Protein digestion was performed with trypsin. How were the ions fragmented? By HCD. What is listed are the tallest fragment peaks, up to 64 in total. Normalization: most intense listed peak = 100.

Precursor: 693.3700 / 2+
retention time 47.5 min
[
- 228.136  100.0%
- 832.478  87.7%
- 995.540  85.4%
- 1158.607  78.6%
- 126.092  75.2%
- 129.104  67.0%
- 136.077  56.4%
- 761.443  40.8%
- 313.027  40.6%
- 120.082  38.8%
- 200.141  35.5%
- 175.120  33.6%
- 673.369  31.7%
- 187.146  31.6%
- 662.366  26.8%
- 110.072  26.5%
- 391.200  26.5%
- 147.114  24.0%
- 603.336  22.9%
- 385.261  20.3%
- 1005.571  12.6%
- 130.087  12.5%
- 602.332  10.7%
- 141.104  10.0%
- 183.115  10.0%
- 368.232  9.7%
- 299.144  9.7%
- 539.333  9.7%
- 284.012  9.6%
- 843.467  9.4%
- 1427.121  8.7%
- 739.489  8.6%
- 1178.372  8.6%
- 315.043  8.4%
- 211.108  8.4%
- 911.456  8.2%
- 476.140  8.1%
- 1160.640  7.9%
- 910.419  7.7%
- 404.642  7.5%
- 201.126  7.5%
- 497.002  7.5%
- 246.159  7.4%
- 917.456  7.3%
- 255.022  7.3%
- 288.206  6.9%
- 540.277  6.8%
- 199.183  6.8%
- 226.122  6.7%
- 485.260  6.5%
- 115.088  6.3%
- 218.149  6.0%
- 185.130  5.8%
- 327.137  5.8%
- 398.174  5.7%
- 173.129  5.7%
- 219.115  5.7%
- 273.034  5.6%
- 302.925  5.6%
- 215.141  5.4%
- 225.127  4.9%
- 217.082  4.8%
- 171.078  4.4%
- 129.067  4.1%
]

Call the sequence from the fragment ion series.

Converting the precursor at m/z 693.3700 (2+) to neutral mass gives 1384.725 Da.

y ions: C-terminus first, starting mass water plus a proton (19.018):
y1 175.120: +156.102 = R
y2 288.206: +113.086 = L/I
y3 385.261: +97.055 = P
y5 662.366: +277.105 = a gap that may be N + Y (this step gives no order)
y6 761.443: +99.077 = V
y7 832.478: +71.035 = A
y8 995.540: +163.062 = Y
y9 1158.607: +163.067 = Y
Between the last y ion and the whole peptide (MH+): 227.13 = a gap that may be A + R, or L/I + N, or Q + V (this step gives no order)

From the N-terminus, the b series, with one proton (1.007) as its origin:
b2 228.136: +227.129 = a gap that may be A + R, or L/I + N, or Q + V (this step gives no order)
b3 391.200: +163.064 = Y

These steps get as far as [227.129 Da]YYAV[277.105 Da]PLR, leaving the gaps open. Mass does not tell L from I, so L stands for either.

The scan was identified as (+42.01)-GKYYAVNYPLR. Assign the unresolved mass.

227.129 Da is (+42.01)-GK, whose residues add up to 227.127.
277.105 Da is NY, whose residues add up to 277.106.
Whole peptide: calculated 1384.714 Da, measured 1384.725.

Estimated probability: 99%
Peaks accounted for:
m/z 175.12: y1
m/z 288.21: y2
m/z 385.26: y3
m/z 662.37: y5
m/z 761.44: y6
m/z 832.48: y7
m/z 995.54: y8
m/z 1158.61: y9
m/z 228.14: b2
m/z 391.20: b3
m/z 368.23: y3-NH3
m/z 211.11: b2-NH3
m/z 200.14: a2
m/z 299.14: internal YY-CO
m/z 327.14: internal YY
m/z 398.17: internal YYA
m/z 136.08: imm(Y)